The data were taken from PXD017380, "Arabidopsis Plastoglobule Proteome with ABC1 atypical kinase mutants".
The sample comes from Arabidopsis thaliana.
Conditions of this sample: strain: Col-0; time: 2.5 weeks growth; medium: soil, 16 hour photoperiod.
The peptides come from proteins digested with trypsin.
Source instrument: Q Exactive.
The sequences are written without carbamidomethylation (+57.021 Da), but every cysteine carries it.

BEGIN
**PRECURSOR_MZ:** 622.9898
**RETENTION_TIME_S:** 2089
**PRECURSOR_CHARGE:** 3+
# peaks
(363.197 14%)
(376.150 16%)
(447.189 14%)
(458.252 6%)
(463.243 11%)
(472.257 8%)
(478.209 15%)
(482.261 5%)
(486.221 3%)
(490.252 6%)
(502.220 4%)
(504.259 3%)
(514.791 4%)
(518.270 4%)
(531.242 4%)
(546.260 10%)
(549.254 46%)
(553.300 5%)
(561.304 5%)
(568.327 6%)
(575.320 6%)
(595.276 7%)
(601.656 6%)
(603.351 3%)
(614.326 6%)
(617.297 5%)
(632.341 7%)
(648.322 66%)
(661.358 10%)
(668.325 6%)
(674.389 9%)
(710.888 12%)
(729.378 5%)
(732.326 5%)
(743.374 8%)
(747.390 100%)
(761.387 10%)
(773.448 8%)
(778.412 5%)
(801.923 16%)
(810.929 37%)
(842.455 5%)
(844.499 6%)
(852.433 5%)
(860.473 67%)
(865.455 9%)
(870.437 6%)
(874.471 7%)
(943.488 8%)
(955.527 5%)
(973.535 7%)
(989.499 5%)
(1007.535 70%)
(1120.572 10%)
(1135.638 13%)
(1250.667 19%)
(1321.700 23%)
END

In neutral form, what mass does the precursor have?
Mass (neutral) 1865.948 Da, computed as (m/z − 1.00728) × 3.

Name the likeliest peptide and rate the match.
M[+15.9949]VEAVADKFIVVADDTK (confidence 0.99)

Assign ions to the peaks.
{"y7": 747.390, "y9": 1007.535, "y8": 860.473, "y6": 648.322, "y5": 549.254, "y15++": 810.929, "y12": 1321.700, "y11": 1250.667, "y15-H2O++": 801.923, "b3": 376.150, "y4": 478.209, "b4": 447.189, "y10": 1135.638, "y13++": 710.888, "y12++": 661.358, "b5": 546.260, "b10": 1120.572, "b9-CH4SO": 943.488, "y10++": 568.327, "precursor-CH4SO+++": 601.656, "b7-CH4SO": 668.325, "y7-H2O": 729.378, "b5-CH4SO": 482.261, "b7": 732.326, "y8-H2O": 842.455, "b6": 617.297, "b6-CH4SO": 553.300, "y5-H2O": 531.242}

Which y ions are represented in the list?
y4, y5, y6, y7, y8, y9, y10, y11, y12, y13 and y15.

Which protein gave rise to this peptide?
Probable ribose-5-phosphate isomerase 3, chloroplastic (RPI3, Q9S726), residues 151 to 167 (shared; other genes: 1).

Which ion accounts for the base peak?
m/z 747.390 is identified as y7, representing the last 7 residues (VVADDTK), charge 1+.